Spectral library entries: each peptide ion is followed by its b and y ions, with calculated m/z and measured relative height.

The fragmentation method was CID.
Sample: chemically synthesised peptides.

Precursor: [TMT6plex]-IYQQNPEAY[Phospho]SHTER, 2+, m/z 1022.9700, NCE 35
343.25(4%) b1
405.21(1%) y3
506.32(5%) b2
542.27(2%) y4
629.30(3%) y5
634.38(7%) b3
762.43(9%) b4
872.33(3%) y6
876.48(25%) b5
935.91(3%) b13^2
943.37(12%) y7
973.53(100%) b6
1072.41(3%) y8
1102.57(9%) b7
1169.46(21%) y9
1173.61(4%) b8
1283.51(7%) y10
1416.64(3%) b9
1503.67(1%) b10
1640.73(1%) b11
1702.69(5%) y13
1870.82(3%) b13

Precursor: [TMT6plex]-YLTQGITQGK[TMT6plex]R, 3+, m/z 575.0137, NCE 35
175.12(8%) y1
295.20(8%) y3^2
359.23(17%) y4^2
393.23(42%) b1
409.76(8%) y5^2
466.30(4%) y6^2
494.81(25%) y7^2
506.32(25%) b2
558.84(12%) y8^2
589.40(12%) y3
607.37(12%) b3
609.36(62%) y9^2
665.90(100%) y10^2
717.46(12%) y4
735.42(17%) b4
774.96(50%) b10^2
792.45(50%) b5
818.50(12%) y5
905.53(17%) b6
988.61(8%) y7
1006.58(4%) b7

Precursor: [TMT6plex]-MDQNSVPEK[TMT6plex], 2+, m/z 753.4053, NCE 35
361.21(7%) b1
376.28(23%) y1
476.24(39%) b2
505.32(2%) y2
515.79(1%) y7^2
602.37(100%) y3
604.30(8%) b3
701.44(9%) y4
718.34(11%) b4
788.47(10%) y5
805.37(26%) b5
902.51(7%) y6
904.44(42%) b6
1030.57(16%) y7
1130.53(10%) b8
1145.60(6%) y8

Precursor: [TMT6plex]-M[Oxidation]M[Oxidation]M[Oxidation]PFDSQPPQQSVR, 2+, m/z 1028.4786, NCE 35
811.44(100%) y7
1117.46(22%) b7
1245.52(33%) b8
1385.68(22%) y12

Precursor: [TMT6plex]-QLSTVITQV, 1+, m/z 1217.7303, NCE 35
358.23(5%) b1
471.31(10%) b2
558.34(12%) b3
659.39(30%) b4
758.46(77%) b5
871.55(100%) b6
972.59(45%) b7
1100.65(45%) b8

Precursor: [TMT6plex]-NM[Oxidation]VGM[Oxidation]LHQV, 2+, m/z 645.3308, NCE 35
383.20(10%) y3
491.25(27%) b2
522.76(50%) b7^2
586.79(100%) b8^2
590.32(7%) b3
794.37(7%) b5
907.46(20%) b6
1044.52(13%) b7

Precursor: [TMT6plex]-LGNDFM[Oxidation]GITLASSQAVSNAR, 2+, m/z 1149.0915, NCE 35
629.35(100%) b4
776.41(14%) b5
832.43(14%) y8
919.46(29%) y9
990.50(29%) y10
1093.55(29%) b8
1103.58(29%) y11
1204.63(29%) y12
1374.73(14%) y14
1378.72(14%) b11
1668.84(43%) y16

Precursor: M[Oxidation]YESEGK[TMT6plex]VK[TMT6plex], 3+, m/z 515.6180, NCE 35
311.11(17%) b2
376.28(25%) y1
416.80(7%) y3^2
440.15(19%) b3
445.32(51%) y4^2
475.34(19%) y2
527.18(4%) b4
535.75(17%) b7^2
553.35(100%) y6^2
585.29(10%) b8^2
617.87(62%) y7^2
656.22(5%) b5
699.41(12%) y8^2
713.24(2%) b6

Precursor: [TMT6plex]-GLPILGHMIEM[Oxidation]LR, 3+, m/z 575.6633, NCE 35
400.28(20%) b2
435.24(8%) y3
459.29(92%) b7^2
473.24(36%) y7^2
501.75(28%) y8^2
524.81(68%) b8^2
558.29(16%) y9^2
564.28(24%) y4
581.35(8%) b9^2
610.41(60%) b4
645.88(24%) b10^2
663.36(4%) y11^2
677.37(84%) y5
719.90(16%) y12^2
723.50(48%) b5
775.94(8%) b12^2
780.52(100%) b6
808.41(76%) y6
945.46(8%) y7
1002.49(16%) y8

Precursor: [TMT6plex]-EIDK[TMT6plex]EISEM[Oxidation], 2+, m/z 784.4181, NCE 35
359.21(9%) b1
382.13(2%) y3
472.30(7%) b2
472.79(3%) b4^2
495.21(1%) y4
537.32(46%) b5^2
587.32(64%) b3
593.86(32%) b6^2
605.32(1%) y8^2
637.37(22%) b7^2
701.90(100%) b8^2
944.58(2%) b4
981.51(32%) y6
1073.62(4%) b5
1096.54(4%) y7
1186.71(5%) b6
1209.62(6%) y8
1273.74(1%) b7
1402.78(1%) b8

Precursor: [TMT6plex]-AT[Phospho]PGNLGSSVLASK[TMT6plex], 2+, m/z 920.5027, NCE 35
301.21(2%) b1
376.28(6%) y1
463.31(5%) y2
482.22(14%) b2
489.30(1%) y8^2
534.34(6%) y3
602.86(1%) y10^2
631.37(1%) y11^2
636.30(2%) b4
647.43(5%) y4
746.50(3%) y5
750.34(5%) b5
770.40(2%) y13^2
833.53(4%) y6
863.42(10%) b6
977.58(9%) y8
1090.67(5%) y9
1204.71(4%) y10
1261.73(1%) y11
1306.66(2%) b11
1358.78(100%) y12
1377.70(3%) b12
1464.73(1%) b13

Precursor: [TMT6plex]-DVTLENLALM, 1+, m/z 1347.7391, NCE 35
444.27(2%) b2
545.31(5%) b3
658.40(9%) b4
787.44(21%) b5
901.48(30%) b6
1014.57(58%) b7
1085.60(100%) b8
1198.69(92%) b9

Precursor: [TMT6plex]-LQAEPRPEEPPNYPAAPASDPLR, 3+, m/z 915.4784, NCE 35
343.25(5%) b1
378.21(1%) y7^2
385.26(39%) y3
462.78(3%) b6^2
471.31(4%) b2
497.77(1%) y10^2
542.35(6%) b3
575.82(3%) b8^2
640.35(29%) b9^2
658.35(1%) y6
671.39(50%) b4
684.85(2%) y13^2
688.87(3%) b10^2
733.38(12%) y14^2
737.40(3%) b11^2
755.40(7%) y7
768.45(10%) b5
794.42(6%) b12^2
826.44(3%) y8
862.42(6%) y16^2
875.95(15%) b13^2
897.48(20%) y9
924.55(2%) b6
960.00(6%) b15^2
988.99(1%) y18^2
994.53(12%) y10
995.52(12%) b16^2
1037.52(77%) y19^2
1044.04(2%) b17^2
1079.56(2%) b18^2
1102.04(1%) y20^2
1123.08(3%) b19^2
1137.56(6%) y21^2
1150.64(2%) b8
1157.59(2%) y11
1180.59(100%) b20^2
1201.59(7%) y22^2
1229.12(2%) b21^2
1271.64(1%) y12
1279.68(10%) b9
1285.66(7%) b22^2
1368.69(2%) y13
1376.74(1%) b10
1465.74(13%) y14
1473.79(1%) b11
1587.83(2%) b12
1594.79(2%) y15
1750.90(3%) b13

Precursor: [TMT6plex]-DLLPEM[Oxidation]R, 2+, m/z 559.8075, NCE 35
175.12(6%) y1
322.15(32%) y2
345.20(22%) b1
451.20(1%) y3
458.28(20%) b2
548.25(12%) y4
571.37(48%) b3
661.33(5%) y5
668.42(3%) b4
774.42(19%) y6
797.46(100%) b5
944.50(7%) b6